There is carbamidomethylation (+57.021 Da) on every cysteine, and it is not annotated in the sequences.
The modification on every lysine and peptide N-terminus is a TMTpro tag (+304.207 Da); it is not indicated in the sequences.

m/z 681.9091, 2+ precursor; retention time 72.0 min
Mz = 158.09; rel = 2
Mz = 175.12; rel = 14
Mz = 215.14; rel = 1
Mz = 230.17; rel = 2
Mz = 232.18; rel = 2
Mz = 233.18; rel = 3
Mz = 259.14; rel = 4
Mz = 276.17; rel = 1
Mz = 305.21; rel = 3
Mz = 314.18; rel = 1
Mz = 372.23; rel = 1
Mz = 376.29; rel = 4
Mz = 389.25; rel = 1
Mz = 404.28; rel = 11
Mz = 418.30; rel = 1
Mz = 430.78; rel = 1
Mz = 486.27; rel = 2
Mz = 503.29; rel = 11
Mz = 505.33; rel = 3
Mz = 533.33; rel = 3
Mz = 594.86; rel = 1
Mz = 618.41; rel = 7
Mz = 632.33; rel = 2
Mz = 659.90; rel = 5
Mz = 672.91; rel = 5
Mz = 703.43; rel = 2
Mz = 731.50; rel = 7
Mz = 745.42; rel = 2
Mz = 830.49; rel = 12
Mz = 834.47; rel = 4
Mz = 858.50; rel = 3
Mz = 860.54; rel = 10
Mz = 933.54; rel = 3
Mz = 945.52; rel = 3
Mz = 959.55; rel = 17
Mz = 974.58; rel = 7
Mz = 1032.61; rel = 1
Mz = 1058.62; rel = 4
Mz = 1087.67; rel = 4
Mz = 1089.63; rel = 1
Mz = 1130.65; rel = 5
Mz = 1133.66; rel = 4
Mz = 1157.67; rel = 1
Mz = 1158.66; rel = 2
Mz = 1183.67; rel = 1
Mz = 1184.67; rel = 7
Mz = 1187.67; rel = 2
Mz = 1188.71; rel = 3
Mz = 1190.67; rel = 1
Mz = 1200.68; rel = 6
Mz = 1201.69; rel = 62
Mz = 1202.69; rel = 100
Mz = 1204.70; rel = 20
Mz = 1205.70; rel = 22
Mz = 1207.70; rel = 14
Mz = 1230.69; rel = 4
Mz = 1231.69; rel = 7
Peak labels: y1 = 175.12, y8 = 830.49, y9 = 945.52, b1 = 418.30, b2 = 533.33, b4 = 703.43, b5 = 834.47, b6 = 933.54, b7 = 1032.61, b8 = 1089.63, y1-NH3 = 158.09, y3-NH3 = 314.18, a2 = 505.33, intact tag = 305.21
First choice: LDGLMVVGVR
Est. probability: 90%
Mods: only the fixed ones
Monoisotopic mass: 1361.8025 Da
Mass error: +0.8 ppm
Cleavages seen: 8 of 9
Species: Mus musculus
Measured neutral mass: 1361.804 Da
Order not shown by the fragments: G3-L4
Likely co-fragmented peptide: VTLLENLTR (2+), giving y2 = 276.17, y3 = 389.25, y4 = 503.29, b3 = 618.41, y5 = 632.33, b4 = 731.50, y6 = 745.42, y7 = 858.50, b5 = 860.54, y8 = 959.55, b6 = 974.58, b7 = 1087.67, b8 = 1188.71

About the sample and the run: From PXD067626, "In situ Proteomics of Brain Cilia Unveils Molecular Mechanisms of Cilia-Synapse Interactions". Sampled organism(s): Mus musculus. Sample details: extract: streptavidin-enriched biotinylated proteins; fraction: fraction 9. The sample was digested using trypsin. Tandem mass spectra were obtained by HCD.